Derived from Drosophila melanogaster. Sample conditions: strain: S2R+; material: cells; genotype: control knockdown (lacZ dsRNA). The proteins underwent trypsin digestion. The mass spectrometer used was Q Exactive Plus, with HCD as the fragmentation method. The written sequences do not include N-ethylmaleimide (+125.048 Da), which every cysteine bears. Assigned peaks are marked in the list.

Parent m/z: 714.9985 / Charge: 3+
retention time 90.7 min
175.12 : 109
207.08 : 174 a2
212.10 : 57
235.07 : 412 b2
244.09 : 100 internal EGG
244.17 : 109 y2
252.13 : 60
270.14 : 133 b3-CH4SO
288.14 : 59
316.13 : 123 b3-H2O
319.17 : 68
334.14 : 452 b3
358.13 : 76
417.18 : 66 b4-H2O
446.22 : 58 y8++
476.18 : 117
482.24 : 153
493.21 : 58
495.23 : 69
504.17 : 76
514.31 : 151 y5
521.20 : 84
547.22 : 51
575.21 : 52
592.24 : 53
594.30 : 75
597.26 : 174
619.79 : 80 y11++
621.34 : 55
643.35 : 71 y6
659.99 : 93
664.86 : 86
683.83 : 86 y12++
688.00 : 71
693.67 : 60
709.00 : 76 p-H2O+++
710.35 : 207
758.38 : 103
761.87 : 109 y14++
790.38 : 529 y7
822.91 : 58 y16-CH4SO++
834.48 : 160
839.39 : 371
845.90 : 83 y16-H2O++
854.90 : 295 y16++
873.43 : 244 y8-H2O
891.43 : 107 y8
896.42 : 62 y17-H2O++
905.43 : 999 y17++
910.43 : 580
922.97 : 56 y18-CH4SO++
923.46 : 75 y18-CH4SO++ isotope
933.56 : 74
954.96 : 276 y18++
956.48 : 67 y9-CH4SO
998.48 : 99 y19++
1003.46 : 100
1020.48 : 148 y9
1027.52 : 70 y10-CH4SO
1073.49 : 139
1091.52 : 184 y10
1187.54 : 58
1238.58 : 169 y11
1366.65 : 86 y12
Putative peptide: M[Oxidation]SVTEGGVQFAETM[Oxidation]EGGRPK
Confidence: 99%
Molecular formula: C88H143N25O33S2
Monoisotopic mass: 2141.9722 Da
Mass error: +0.7 ppm
Cleavages seen: 14 of 19
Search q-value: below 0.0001
Measured neutral mass: 2141.974 Da
Probable co-eluting peptide: VSGGGHVAQIYAIR, charge 2, m/z 714.39; its peaks: y1 175.12, b6 495.23, b7 594.30, y7 834.48, y8 933.56